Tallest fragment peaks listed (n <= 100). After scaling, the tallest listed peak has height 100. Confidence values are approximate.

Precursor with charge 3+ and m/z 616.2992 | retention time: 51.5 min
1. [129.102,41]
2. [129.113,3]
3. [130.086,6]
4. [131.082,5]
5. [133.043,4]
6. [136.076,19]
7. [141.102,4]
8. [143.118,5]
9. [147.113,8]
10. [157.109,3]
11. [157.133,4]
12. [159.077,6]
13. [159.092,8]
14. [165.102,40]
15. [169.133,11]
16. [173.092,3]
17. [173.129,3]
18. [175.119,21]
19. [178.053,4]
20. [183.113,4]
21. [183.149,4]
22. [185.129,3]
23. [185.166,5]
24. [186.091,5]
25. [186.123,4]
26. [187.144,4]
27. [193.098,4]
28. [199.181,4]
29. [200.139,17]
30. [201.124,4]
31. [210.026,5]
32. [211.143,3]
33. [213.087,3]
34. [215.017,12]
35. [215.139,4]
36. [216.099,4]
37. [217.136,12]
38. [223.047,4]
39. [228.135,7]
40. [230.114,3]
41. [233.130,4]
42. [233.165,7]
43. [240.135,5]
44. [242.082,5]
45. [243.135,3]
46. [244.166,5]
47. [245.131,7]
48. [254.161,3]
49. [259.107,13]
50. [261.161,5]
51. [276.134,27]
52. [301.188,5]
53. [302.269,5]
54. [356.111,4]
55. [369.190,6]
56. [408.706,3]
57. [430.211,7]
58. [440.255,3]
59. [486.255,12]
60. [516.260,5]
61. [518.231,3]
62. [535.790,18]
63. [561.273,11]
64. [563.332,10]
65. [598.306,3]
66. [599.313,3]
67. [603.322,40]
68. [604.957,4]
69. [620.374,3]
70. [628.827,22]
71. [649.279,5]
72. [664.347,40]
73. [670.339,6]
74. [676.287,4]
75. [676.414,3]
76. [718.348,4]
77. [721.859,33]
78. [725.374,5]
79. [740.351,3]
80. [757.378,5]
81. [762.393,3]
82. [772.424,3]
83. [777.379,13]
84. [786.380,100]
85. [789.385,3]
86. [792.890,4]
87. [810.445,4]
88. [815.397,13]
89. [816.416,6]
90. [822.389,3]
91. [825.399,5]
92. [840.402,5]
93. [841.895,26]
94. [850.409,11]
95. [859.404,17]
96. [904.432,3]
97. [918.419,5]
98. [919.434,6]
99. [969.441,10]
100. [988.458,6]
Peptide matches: {"FQEDAWVRPN(+0.98)GGGGISR": "99%"}
Modifications: deamidation on N10 | Mass error: -0.0 ppm | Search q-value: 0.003 | Taxon: Ectocarpus siliculosus | Residues whose order the peaks leave open: G11-S16
Marked peaks: 175.12: y1; 603.32: y7; 718.35: y8; 815.40: y9; 486.26: y10(2+); 535.79: y11(2+); 628.83: y12(2+); 664.35: y13(2+); 721.86: y14(2+); 786.38: y15(2+); 850.41: y16(2+); 276.13: b2; 157.11: y1-H2O; 777.38: y15-H2O(2+); 841.90: y16-NH3(2+); 259.11: b2-NH3; 173.13: int IS-CO; 183.11: int IS-H2O; 201.12: int IS; 213.09: int PN(+0.98); 228.14: int GGI; 254.16: int RP; 369.19: int RPN(+0.98); 129.11: imm R; 159.09: imm W

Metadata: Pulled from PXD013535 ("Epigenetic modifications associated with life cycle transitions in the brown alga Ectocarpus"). Material from Ectocarpus siliculosus was analysed. Sample details: strain: Ec32; material: histones from isolated nuclei; extract: acid-extracted histones, SDS-PAGE gel band, protease digest. Proteolysis was carried out with trypsin. Recorded with HCD fragmentation (instrument: Q Exactive HF-X).